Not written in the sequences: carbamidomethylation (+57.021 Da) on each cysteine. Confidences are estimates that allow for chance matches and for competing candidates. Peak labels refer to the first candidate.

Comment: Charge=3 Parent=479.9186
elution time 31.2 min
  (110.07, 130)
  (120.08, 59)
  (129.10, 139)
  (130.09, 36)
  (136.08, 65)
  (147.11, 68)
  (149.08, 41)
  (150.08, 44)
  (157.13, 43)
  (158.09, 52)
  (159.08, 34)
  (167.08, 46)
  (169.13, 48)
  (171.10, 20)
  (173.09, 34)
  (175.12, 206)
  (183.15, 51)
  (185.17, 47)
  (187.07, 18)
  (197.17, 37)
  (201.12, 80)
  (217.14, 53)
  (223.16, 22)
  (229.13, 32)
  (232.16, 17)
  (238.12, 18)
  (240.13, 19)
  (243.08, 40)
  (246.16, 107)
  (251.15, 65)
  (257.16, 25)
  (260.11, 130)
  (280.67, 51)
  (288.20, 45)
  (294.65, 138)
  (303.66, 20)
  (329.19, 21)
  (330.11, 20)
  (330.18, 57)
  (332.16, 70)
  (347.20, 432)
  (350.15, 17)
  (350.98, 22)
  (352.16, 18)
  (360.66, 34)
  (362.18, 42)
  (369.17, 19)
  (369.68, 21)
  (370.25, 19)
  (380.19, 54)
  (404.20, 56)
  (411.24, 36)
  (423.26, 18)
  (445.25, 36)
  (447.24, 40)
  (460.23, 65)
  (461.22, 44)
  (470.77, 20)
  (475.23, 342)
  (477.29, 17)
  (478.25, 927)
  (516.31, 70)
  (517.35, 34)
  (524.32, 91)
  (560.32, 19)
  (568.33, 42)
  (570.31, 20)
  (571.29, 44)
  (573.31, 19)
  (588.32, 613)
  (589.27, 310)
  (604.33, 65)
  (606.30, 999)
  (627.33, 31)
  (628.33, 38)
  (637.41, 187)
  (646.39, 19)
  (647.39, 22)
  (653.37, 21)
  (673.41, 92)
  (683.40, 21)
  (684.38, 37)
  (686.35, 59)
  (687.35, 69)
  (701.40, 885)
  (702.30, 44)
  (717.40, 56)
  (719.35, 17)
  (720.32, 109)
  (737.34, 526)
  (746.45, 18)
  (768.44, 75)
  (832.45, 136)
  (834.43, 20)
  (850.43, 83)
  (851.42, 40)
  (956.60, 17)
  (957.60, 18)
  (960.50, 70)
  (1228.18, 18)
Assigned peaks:
175.12 y1
246.16 y2
347.20 y3
478.25 y4
606.30 y5
303.66 y5²⁺
737.34 y6
369.17 y6²⁺
850.43 y7
257.16 b2
404.20 b3
475.23 b4
238.12 b4²⁺
588.32 b5
701.40 b6
832.45 b7
960.50 b8
158.09 y1-NH3
229.13 y2-NH3
329.19 y3-H2O
330.18 y3-NH3
461.22 y4-NH3
294.65 y5-H2O²⁺
720.32 y6-NH3
360.66 y6-NH3²⁺
240.13 b2-NH3
411.24 b4-CH4SO
524.32 b5-CH4SO
570.31 b5-H2O
571.29 b5-NH3
637.41 b6-CH4SO
683.40 b6-H2O
684.38 b6-NH3
768.44 b7-CH4SO
560.32 a5
673.41 a6
173.09 int(TA)
260.11 int(MQ)
332.16 int(M[Oxidation]AL)
445.25 int(M[Oxidation]ALL)
460.23 int(QM[Oxidation]AL)
Possible identities:
1. KQM[Oxidation]ALLMQMTAR: confident, 99%
Modified residues: oxidation on M3; Elemental formula: C59H108N18O17S3; Monoisotopic mass: 1436.7302 Da; Precursor mass error: +2.6 ppm; Cleavages seen: 10 of 11; Source protein: Ankyrin repeat domain-containing protein 12 (ANKRD12, Q6UB98); Protein positions: 135-146; Observed mass: 1436.734 Da

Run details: The sample was prepared from Homo sapiens. Enzymatic digestion was performed using trypsin. Fragmentation: HCD.